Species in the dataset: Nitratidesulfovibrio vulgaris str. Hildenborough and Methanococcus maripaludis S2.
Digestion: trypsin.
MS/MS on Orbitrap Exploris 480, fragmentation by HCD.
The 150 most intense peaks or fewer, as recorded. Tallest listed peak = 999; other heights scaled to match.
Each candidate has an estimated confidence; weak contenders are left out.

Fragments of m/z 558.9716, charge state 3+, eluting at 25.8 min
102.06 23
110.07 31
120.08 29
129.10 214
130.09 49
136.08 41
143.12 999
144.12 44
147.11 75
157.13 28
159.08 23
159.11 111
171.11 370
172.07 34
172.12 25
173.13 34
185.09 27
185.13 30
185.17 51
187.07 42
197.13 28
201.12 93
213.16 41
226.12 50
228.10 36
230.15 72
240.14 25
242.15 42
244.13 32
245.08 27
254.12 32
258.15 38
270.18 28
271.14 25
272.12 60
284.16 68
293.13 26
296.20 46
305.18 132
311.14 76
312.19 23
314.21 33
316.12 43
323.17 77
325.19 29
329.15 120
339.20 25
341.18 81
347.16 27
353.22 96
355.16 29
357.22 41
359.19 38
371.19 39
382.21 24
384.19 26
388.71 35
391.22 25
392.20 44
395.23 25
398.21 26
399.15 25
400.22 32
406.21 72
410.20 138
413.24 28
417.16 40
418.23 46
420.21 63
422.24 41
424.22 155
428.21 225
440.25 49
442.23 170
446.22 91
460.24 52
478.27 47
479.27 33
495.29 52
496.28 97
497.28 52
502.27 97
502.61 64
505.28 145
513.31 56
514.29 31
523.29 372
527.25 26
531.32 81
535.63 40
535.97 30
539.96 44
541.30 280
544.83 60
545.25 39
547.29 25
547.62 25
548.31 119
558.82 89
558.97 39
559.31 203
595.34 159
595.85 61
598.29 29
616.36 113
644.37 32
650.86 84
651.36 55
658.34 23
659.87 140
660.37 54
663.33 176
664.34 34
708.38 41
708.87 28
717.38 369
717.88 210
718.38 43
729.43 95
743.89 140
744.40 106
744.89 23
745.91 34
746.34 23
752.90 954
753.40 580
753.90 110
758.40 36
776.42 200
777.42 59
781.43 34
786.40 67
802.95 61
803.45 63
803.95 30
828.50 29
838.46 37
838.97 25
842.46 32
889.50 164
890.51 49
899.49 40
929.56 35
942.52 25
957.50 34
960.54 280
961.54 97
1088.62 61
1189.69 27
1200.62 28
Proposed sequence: GLADETKALLDKDGTK
Conf.: confident
Modifications: none | Calculated monoisotopic mass: 1673.8836 Da | Precursor mass error: +5.6 ppm | Matched intensity: 58% | Bonds covered: 14 of 15 | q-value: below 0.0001 | Species: Nitratidesulfovibrio vulgaris | Residues whose order the peaks leave open: G14-T15
Fragment matches:
ion	m/z
y1+	147.11
y3+	305.18
y4+	420.21
y5+	548.31
y6+	663.33
y7+	776.42
y7++	388.71
y8+	889.50
y9+	960.54
y10++	544.83
y11+	1189.69
y11++	595.34
y12++	659.87
y13++	717.38
y14++	752.90
y14+++	502.27
y15+++	539.96
b2+	171.11
b3+	242.15
b8+	786.40
b9+	899.49
y1-H2O+	129.10
y1-NH3+	130.09
y2-H2O+	230.15
y7-H2O+	758.40
y9-H2O+	942.52
y12-H2O++	650.86
y13-H2O++	708.38
y13-NH3++	708.87
y14-H2O++	743.89
a2+	143.12
internal LA-CO	157.13
internal GT	159.08
internal LA	185.13
internal AD	187.07
internal DK	244.13
internal DE	245.08
internal ADE	316.12
internal ETK-H2O	341.18
internal LDK	357.22
internal ETK	359.19
internal ALLD	413.24
internal ADET	417.16
Imm-E	102.06
a2+ isotope	144.12
b2+ isotope	172.12
y14+++ isotope	502.61
y11++ isotope	595.85
y12-H2O++ isotope	651.36
y12++ isotope	660.37
y6+ isotope	664.34
y13++ isotope	717.88
y13++ 2nd isotope	718.38
y14-H2O++ isotope	744.40
y14-H2O++ 2nd isotope	744.89
y14++ isotope	753.40
y14++ 2nd isotope	753.90
y7+ isotope	777.42
y8+ isotope	890.51
y9+ isotope	961.54